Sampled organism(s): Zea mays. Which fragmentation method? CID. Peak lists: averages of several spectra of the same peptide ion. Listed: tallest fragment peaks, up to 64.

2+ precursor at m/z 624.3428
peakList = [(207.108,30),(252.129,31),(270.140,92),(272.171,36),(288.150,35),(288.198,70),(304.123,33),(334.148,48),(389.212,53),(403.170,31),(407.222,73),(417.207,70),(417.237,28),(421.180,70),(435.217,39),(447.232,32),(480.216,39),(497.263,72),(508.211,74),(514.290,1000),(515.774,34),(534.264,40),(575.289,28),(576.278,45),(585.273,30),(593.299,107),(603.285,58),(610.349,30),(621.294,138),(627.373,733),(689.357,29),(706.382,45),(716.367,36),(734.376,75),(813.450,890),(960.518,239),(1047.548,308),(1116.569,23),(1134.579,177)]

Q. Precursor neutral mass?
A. 1246.671 Da = 2 × (m/z − 1.00728).

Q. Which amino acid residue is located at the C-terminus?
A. R, that is, arginine.

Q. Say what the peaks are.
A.
y2	288.198
y3	417.237
y4	514.290
y5	627.373
y6	813.450
y6^2	407.222
y7	960.518
y8	1047.548
y9	1134.579
b3	288.150
b4	435.217
b5	621.294
b6	734.376
y4-NH3	497.263
y5-NH3	610.349
y9-H2O	1116.569
b3-H2O	270.140
b4-H2O	417.207
b5-H2O	603.285
b6-H2O	716.367
a5	593.299
a6	706.382
int. FW	334.148
int. SFW-H2O	403.170
int. SFW	421.180
int. FWL	447.232
int. SSFW	508.211
int. SFWL	534.264

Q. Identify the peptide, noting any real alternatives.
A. LSSFWLPELR (secure)

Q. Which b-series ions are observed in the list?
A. b3, b4, b5 and b6.

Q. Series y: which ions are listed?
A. y2, y3, y4, y5, y6, y7, y8 and y9.

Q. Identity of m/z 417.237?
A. m/z 417.237 is y3: the last 3 residues (ELR), charge 1+.